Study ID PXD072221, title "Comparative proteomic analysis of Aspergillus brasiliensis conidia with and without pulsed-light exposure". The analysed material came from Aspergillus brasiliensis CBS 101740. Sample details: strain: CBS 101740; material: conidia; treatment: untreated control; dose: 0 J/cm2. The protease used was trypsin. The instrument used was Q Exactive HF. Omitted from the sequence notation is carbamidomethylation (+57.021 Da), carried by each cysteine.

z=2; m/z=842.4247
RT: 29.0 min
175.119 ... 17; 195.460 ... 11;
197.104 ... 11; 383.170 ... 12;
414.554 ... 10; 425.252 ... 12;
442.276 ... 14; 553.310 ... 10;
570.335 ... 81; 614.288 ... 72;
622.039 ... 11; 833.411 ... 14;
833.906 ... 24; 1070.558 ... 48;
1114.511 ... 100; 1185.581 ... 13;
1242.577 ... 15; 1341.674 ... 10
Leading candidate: GREGVDLSGQDQPLGR [90%]
Calculated mass: 1682.8336 Da
Mass error: +0.7 ppm
Explained intensity: 94%
Backbone bonds with an ion: 6 of 15
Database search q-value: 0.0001
Neutral mass: 1682.835 Da
Fragment ions: y1 (175.119), b2-NH3 (197.104), b4-NH3 (383.170), y4-NH3 (425.252), y4 (442.276), y5-NH3 (553.310), y5 (570.335), b6 (614.288), p-H2O^2+ (833.411), p-NH3^2+ (833.906), y10 (1070.558), b11 (1114.511), y11 (1185.581), b12 (1242.577), y13 (1341.674)